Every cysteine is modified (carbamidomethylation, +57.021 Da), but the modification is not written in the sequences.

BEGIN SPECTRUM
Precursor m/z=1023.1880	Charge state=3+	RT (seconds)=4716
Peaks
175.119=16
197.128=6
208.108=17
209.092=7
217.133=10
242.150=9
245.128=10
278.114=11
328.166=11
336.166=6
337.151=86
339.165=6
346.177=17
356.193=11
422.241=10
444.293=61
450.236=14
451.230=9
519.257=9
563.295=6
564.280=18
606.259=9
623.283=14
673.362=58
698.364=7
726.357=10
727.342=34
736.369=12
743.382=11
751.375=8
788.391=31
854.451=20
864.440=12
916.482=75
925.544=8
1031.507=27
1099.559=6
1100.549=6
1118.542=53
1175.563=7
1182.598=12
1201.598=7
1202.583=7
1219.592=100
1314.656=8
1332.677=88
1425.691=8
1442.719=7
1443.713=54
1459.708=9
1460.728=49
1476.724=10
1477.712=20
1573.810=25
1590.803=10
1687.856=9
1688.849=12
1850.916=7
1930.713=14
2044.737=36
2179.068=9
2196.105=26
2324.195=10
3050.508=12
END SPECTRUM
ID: QPQLNYKPFTYNIQLTSDKDNDAVVR
Probability: 0.99
Modifications: none; Theoretical neutral mass: 3066.5411 Da; Precursor mass error: +0.4 ppm; Matched intensity: 85%; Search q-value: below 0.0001; Precursor neutral mass: 3066.542 Da
Assigned peaks: {"y1": 175.12, "b2-H2O": 208.11, "b2-NH3": 209.09, "int(PF-CO)": 217.13, "int(QL)": 242.15, "int(PF)": 245.13, "int(NY)": 278.11, "int(PFT-H2O)": 328.17, "b3-H2O": 336.17, "b3-NH3": 337.15, "int(PFT)": 346.18, "int(QLN)": 356.19, "y4": 444.29, "b4-NH3": 450.24, "int(QLNY)": 519.26, "b5-H2O": 563.30, "b5-NH3": 564.28, "int(PFTYN)": 623.28, "y6": 673.36, "b6-H2O": 726.36, "b6-NH3": 727.34, "int(PFTYNI)": 736.37, "y7": 788.39, "b7-H2O": 854.45, "y8": 916.48, "y9": 1031.51, "b9-NH3": 1099.56, "y10": 1118.54, "y11": 1219.59, "y12-H2O": 1314.66, "y12": 1332.68, "y13-H2O": 1442.72, "y13-NH3": 1443.71, "y13": 1460.73, "b12-H2O": 1476.72, "b12-NH3": 1477.71, "y14": 1573.81, "b13-NH3": 1590.80, "y15": 1687.86, "y15 iso1": 1688.85, "y16": 1850.92, "y19-NH3": 2179.07, "y19": 2196.11, "y20": 2324.20}

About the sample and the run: Sample details: organism: Cuerna striata; material: spermatostyles (pooled from several males); extract: SDS-PAGE gel slice, in-gel tryptic digest; fraction: gel slice 3. Digest: trypsin. For these measurements the instrument was Orbitrap Fusion Lumos.